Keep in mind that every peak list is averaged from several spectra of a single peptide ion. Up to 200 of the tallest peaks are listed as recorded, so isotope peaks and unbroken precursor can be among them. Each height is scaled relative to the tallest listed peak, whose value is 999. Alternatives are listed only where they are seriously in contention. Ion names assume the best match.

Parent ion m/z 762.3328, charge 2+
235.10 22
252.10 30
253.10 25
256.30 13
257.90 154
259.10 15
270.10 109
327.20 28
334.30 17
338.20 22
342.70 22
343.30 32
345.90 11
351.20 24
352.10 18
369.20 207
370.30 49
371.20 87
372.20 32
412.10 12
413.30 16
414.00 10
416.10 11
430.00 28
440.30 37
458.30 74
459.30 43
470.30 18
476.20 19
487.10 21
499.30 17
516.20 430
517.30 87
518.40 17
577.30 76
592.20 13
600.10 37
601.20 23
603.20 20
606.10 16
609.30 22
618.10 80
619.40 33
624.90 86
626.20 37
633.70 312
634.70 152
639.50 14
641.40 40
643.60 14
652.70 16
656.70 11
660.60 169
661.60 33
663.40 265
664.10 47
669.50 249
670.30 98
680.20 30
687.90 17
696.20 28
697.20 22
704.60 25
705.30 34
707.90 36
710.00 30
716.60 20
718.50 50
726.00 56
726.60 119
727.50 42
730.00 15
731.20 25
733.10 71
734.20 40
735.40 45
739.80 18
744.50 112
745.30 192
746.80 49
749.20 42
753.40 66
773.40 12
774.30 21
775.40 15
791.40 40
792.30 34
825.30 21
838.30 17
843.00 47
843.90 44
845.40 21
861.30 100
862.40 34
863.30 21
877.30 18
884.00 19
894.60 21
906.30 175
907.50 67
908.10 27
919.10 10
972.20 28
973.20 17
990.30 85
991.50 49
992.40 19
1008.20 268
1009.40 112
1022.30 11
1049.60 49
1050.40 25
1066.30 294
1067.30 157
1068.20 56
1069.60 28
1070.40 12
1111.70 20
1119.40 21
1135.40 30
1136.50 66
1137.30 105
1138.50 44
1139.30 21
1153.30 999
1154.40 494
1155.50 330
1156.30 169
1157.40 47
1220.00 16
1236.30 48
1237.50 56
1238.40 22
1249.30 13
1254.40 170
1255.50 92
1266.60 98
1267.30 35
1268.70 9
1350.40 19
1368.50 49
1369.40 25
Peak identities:
- y2+, 270.10
- y3+, 369.20
- y4+, 516.20
- y5+, 663.40
- y6+, 791.40
- y7+, 906.30
- y8+, 1066.30
- y9+, 1153.30
- y10+, 1266.60
- y10++, 633.70
- y11++, 669.50
- b3+, 257.90
- b4+, 371.20
- b5+, 458.30
- b6+, 618.10
- b7+, 733.10
- b8+, 861.30
- b9+, 1008.20
- b11+, 1254.40
- b12+, 1368.50
- y2-H2O+, 252.10
- y3-H2O+, 351.20
- y6-NH3+, 774.30
- y9-H2O+, 1135.40
- y10-H2O++, 624.90
- b5-H2O+, 440.30
- b6-H2O+, 600.10
- b9-H2O+, 990.30
- b10-H2O+, 1137.30
- b11-NH3+, 1237.50
- y3+ isotope, 370.30
- y4+ isotope, 517.30
- b7+ isotope, 734.20
- b8+ isotope, 862.40
- y8+ isotope, 1067.30
- y9+ isotope, 1154.40
- b11-NH3+ isotope, 1238.40
- b11+ isotope, 1255.50
- b12+ isotope, 1369.40
First choice: DAALSC[+57.0215]DQFFVNH
Estimated confidence: 0.99
PTMs: carbamidomethylation on C6; Theoretical neutral mass: 1522.6511 Da; Intensity explained: 59%; Order not fixed by the main ion series: D1-A2

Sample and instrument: Sample: Escherichia coli. Fragmentation type: CID. Low-resolution MS/MS; allow 0.5 m/z on fragment masses.